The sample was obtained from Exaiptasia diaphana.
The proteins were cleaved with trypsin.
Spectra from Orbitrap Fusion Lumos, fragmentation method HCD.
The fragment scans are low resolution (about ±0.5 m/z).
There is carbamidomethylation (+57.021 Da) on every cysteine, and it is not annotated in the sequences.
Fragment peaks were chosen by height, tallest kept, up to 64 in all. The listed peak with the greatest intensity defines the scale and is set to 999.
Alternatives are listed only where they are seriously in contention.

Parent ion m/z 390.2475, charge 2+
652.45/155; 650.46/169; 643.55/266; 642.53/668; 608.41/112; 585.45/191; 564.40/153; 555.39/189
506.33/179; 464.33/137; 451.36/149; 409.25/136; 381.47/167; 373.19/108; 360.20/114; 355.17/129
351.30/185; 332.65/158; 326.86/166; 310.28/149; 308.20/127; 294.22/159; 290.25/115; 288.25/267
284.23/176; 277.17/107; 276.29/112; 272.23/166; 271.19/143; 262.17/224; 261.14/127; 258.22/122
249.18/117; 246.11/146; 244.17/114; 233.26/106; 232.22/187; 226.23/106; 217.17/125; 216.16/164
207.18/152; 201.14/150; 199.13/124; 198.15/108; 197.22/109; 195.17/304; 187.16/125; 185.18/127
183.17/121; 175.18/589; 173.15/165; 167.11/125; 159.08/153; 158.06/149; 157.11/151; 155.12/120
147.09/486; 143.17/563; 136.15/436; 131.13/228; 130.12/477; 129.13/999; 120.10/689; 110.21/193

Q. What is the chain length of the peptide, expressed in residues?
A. It has 7 residues.

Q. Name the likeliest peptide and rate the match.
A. HGLLALR [probable]

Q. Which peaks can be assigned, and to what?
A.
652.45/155 ?; 650.46/169 ?; 643.55/266 y6+i; 642.53/668 y6; 608.41/112 ?; 585.45/191 y5; 564.40/153 ?; 555.39/189 ?
506.33/179 ?; 464.33/137 ?; 451.36/149 ?; 409.25/136 ?; 381.47/167 parent-18(2+); 373.19/108 ?; 360.20/114 ?; 355.17/129 ?
351.30/185 ?; 332.65/158 ?; 326.86/166 ?; 310.28/149 ?; 308.20/127 b3; 294.22/159 ?; 290.25/115 b3-18; 288.25/267 y2
284.23/176 ?; 277.17/107 ?; 276.29/112 ?; 272.23/166 ?; 271.19/143 y2-17; 262.17/224 ?; 261.14/127 ?; 258.22/122 ?
249.18/117 ?; 246.11/146 ?; 244.17/114 ?; 233.26/106 ?; 232.22/187 ?; 226.23/106 ?; 217.17/125 ?; 216.16/164 ?
207.18/152 ?; 201.14/150 ?; 199.13/124 ?; 198.15/108 ?; 197.22/109 ?; 195.17/304 b2; 187.16/125 ?; 185.18/127 ?
183.17/121 ?; 175.18/589 y1; 173.15/165 ?; 167.11/125 a2; 159.08/153 ?; 158.06/149 ?; 157.11/151 y1-18; 155.12/120 ?
147.09/486 ?; 143.17/563 ?; 136.15/436 ?; 131.13/228 ?; 130.12/477 ?; 129.13/999 ?; 120.10/689 ?; 110.21/193 ?

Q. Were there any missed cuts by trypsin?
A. The peptide contains none.

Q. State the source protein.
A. Proteasome subunit alpha type (A0A913WPF6), residues 190 to 196.

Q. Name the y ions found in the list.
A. y1, y2, y5 and y6.